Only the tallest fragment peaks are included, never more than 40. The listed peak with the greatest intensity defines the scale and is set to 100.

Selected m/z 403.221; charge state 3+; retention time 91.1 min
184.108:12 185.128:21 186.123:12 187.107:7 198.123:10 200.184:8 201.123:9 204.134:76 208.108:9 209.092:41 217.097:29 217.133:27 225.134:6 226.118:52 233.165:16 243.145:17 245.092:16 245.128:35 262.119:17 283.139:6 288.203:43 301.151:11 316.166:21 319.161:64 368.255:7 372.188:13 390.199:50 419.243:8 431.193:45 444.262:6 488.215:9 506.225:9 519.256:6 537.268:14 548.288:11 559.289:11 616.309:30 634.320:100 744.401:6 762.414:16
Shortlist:
1. FPALNEFTIR (0.85)
2. none of these (0.15)
PTMs: none
Calculated monoisotopic mass: 1206.6397 Da
Share of listed intensity explained: 21%
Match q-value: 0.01
Source protein: Endonuclease MutS2 (mutS2, Q8KFJ2)
Protein's organism: Chlorobaculum tepidum
Assignments: [(186.123, "y3-H2O++"), (217.133, "a2"), (245.128, "b2"), (288.203, "y2"), (316.166, "b3"), (390.199, "y6++")]

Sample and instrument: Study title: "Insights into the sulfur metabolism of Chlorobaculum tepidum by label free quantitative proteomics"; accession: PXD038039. Taxonomy: Chlorobaculum tepidum TLS. Sample details: material: whole cell lysate; time: 40 hours post incubation. Protease: trypsin. Fragmentation technique: HCD.